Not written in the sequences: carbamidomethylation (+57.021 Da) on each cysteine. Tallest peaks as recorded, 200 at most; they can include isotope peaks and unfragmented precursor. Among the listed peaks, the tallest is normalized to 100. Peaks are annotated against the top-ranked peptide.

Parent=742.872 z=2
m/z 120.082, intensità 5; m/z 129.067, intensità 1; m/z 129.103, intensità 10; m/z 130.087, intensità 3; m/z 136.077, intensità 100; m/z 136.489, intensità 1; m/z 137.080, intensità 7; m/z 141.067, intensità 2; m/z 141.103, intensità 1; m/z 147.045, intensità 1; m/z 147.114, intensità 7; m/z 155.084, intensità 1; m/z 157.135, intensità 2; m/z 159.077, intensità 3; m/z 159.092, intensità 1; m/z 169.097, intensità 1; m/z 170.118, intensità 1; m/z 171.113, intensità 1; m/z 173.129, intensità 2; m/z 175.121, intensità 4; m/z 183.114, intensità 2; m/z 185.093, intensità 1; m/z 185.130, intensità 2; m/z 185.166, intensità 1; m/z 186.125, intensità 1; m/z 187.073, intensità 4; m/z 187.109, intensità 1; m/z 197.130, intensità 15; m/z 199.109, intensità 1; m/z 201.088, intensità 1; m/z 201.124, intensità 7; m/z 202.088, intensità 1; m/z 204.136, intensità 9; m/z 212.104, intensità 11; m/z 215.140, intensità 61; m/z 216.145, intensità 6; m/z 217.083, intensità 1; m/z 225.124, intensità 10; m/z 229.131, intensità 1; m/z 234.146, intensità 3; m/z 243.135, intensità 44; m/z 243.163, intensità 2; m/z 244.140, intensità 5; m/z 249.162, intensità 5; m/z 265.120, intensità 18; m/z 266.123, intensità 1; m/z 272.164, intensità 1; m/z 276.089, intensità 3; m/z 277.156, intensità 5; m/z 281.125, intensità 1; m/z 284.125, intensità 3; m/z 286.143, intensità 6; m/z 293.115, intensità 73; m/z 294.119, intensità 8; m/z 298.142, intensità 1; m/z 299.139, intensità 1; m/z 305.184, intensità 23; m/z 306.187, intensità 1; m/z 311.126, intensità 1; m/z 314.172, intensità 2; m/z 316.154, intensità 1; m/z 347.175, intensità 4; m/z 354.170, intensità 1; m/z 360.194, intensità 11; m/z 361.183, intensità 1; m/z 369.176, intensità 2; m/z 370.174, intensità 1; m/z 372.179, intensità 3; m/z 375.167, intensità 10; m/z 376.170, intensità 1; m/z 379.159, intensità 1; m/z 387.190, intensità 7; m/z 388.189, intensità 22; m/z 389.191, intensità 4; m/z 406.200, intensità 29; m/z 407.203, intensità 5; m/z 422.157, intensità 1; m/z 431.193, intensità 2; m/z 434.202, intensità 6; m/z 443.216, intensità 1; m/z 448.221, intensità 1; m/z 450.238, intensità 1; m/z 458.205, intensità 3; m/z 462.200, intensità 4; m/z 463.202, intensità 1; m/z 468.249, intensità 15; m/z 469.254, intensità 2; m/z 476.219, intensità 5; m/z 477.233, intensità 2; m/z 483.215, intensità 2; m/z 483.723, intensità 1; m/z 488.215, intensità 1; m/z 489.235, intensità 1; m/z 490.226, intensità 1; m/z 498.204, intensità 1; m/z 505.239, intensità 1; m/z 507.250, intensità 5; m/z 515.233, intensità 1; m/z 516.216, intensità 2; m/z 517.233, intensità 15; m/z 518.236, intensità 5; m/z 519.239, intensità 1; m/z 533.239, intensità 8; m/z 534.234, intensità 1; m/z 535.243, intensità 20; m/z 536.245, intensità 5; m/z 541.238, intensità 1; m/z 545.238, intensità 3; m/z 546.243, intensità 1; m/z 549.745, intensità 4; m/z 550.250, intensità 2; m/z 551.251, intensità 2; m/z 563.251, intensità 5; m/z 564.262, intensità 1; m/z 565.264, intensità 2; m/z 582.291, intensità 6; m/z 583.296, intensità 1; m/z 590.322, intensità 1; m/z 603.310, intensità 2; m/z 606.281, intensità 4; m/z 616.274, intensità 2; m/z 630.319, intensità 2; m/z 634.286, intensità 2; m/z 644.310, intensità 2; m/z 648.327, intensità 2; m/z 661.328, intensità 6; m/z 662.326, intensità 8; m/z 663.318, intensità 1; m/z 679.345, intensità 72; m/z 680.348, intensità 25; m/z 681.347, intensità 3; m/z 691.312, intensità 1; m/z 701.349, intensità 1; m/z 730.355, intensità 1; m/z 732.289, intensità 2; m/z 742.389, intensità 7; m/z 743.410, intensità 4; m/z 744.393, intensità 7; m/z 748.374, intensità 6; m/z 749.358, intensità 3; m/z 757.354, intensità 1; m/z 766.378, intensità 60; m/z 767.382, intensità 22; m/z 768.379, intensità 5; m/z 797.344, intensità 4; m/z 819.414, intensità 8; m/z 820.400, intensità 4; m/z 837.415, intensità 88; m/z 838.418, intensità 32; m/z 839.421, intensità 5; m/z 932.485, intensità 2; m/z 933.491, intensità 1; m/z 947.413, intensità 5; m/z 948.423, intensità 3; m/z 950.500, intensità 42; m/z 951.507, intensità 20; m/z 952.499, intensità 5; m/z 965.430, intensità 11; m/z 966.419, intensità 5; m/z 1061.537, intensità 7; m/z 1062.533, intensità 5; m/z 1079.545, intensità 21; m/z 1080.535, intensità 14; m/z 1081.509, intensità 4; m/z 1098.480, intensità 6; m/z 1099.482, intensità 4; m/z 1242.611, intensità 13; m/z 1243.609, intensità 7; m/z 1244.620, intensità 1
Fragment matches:
147.114 y1 +K
204.136 y2 +G
305.184 y3 +T
468.249 y4 +Y
582.291 y5 +N
679.345 y6 +P
766.378 y7 +S
837.415 y8 +A
950.500 y9 +I
1079.545 y10 +E
1242.611 y11 +Y
243.135 b2 +EL
406.200 b3 +Y
535.243 b4 +E
648.327 b5 +I
129.103 y1-18
130.087 y1-17
186.125 y2-18
187.109 y2-17
450.238 y4-18
565.264 y5-17
661.328 y6-18
748.374 y7-18
749.358 y7-17
932.485 y9-18
1061.537 y10-18
225.124 b2-18
388.189 b3-18
517.233 b4-18
630.319 b5-18
701.349 b6-18
215.140 a2
507.250 a4
141.067 AS-18 internal
157.135 IA-28 internal
159.077 AS internal
185.093 SP internal
185.130 IA internal
212.104 PN internal
249.162 LY-28 internal
265.120 YT internal
272.164 IAS internal
277.156 LY internal
281.125 SPN-18 internal
293.115 YE internal
299.139 SPN internal
314.172 EIA internal
370.174 ASPN internal
375.167 PNY internal
462.200 SPNY internal
476.219 PNYT internal
533.239 PNYTG internal
136.077 imm(Y)
137.080 imm(Y) 13C
216.145 a2 13C
244.140 b2 13C
266.123 YT internal 13C
294.119 YE internal 13C
306.187 y3 13C
376.170 PNY internal 13C
389.191 b3-18 13C
407.203 b3 13C
463.202 SPNY internal 13C
469.254 y4 13C
518.236 b4-18 13C
519.239 b4-18 13C2
536.245 b4 13C
583.296 y5 13C
680.348 y6 13C
681.347 y6 13C2
767.382 y7 13C
768.379 y7 13C2
838.418 y8 13C
839.421 y8 13C2
933.491 y9-18 13C
951.507 y9 13C
1062.533 y10-18 13C
1243.609 y11 13C
1244.620 y11 13C2
Putative peptide: ELYEIASPNYTGK (firm, 99%)
Calculated mass: 1483.7195 Da | Cleavages seen: 11 of 12 | Precursor neutral mass: 1483.729 Da | Stretches of unproven order: E1-L2

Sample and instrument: The sample analysed here came from Arabidopsis thaliana. Sample conditions: strain: Col-0; genotype: wild type; material: seedlings (cotyledons); treatment: lincomycin; time: 6 days after sowing; extract: soluble protein fraction. The peptides result from digestion with trypsin. The peptides were measured on Q Exactive.